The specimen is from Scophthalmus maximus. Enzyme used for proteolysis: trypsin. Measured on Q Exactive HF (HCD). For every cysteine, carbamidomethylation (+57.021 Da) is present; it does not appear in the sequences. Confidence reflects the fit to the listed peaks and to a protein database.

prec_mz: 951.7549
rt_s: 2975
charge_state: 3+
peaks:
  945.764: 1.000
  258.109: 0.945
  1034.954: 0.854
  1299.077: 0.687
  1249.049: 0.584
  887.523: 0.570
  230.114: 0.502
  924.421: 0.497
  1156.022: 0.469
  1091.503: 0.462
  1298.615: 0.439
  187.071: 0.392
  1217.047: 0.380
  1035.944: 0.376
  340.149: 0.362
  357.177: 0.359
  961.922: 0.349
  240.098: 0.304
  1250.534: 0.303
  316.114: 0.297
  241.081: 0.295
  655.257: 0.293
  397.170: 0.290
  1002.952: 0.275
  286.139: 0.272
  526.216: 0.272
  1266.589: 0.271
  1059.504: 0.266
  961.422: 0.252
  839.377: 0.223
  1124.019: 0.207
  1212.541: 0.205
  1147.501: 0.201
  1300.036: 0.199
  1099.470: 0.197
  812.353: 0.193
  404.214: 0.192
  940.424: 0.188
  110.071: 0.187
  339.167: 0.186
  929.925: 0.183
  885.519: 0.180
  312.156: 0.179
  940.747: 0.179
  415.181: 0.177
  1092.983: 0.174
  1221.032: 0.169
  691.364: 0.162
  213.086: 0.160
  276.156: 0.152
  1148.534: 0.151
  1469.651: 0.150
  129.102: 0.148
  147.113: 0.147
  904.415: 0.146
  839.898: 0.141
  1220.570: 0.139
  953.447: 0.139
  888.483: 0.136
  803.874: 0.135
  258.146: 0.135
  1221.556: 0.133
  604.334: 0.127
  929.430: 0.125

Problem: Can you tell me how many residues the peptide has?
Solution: Peptide length = 24 residues.

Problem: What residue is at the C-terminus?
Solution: Lysine [K].

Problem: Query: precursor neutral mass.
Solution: 2852.243 Da = 3 × (m/z − 1.00728).

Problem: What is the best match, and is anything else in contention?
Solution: QEVGEELFDEAHEQLM(ox)NM(ox)SSLQEK, near certain, 99%

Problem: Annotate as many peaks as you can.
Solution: 147.11 -> y1 +K, 276.16 -> y2 +E, 404.21 -> y3 +Q, 604.33 -> y5 +SL, 691.36 -> y6 +S, 1099.47 -> y9 +M(ox)NM(ox), 1212.54 -> y10 +L, 1469.65 -> y12 +EQ, 803.87 -> y13(2+) +H, 839.38 -> y14(2+) +A, 961.42 -> y16(2+) +DE, 1034.95 -> y17(2+) +F, 1091.50 -> y18(2+) +L, 1156.02 -> y19(2+) +E, 1249.05 -> y21(2+) +GE, 258.11 -> b2 +QE, 357.18 -> b3 +V, 129.10 -> y1-H2O, 258.15 -> y2-H2O, 1002.95 -> y17-CH4SO(2+), 1059.50 -> y18-CH4SO(2+), 1124.02 -> y19-CH4SO(2+), 1147.50 -> y19-NH3(2+), 1217.05 -> y21-CH4SO(2+), 240.10 -> b2-H2O, 241.08 -> b2-NH3, 339.17 -> b3-H2O, 340.15 -> b3-NH3, 397.17 -> b4-NH3, 526.22 -> b5-NH3, 655.26 -> b6-NH3, 812.35 -> b14-H2O(2+), 230.11 -> a2, 945.76 -> parent-H2O(3+), 187.07 -> internal-GE, 286.14 -> internal-EVG, 316.11 -> internal-GEE, 415.18 -> internal-EVGE, 110.07 -> imm(H), 961.92 -> y16(2+) iso1

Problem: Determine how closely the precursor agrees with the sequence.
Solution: The error is -1.8 ppm relative to the theoretical m/z of 951.7566.